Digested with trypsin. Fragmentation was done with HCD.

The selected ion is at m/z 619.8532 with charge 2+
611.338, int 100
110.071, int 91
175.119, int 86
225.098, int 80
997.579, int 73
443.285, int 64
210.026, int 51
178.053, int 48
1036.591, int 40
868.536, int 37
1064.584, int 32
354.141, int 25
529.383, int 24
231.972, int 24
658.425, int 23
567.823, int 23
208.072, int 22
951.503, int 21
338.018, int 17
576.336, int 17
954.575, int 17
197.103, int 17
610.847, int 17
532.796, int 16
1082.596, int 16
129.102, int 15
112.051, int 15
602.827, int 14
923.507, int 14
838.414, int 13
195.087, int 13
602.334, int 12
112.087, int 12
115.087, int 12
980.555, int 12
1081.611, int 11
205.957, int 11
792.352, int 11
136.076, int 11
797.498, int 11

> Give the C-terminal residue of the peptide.
Arginine (R)

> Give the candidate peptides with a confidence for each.
SHEAREKLLR
Estimated confidence: 0.99

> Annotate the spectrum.
611.338 → parent-NH3++
110.071 → imm H
175.119 → y1
225.098 → b2
997.579 → y8-NH3
443.285 → y7++
1036.591 → a9
868.536 → y7-NH3
1064.584 → b9
354.141 → b3
529.383 → y4
658.425 → y5
567.823 → y9-NH3++
951.503 → b8
576.336 → y9++
197.103 → a2
610.847 → parent-H2O++
532.796 → b9++
923.507 → a8
838.414 → b7
112.087 → imm R-NH3
797.498 → y6-NH3

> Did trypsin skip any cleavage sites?
2 skipped, after R5 and K7.

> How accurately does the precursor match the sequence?
With a calculated m/z of 619.8518, the error comes to +2.2 ppm.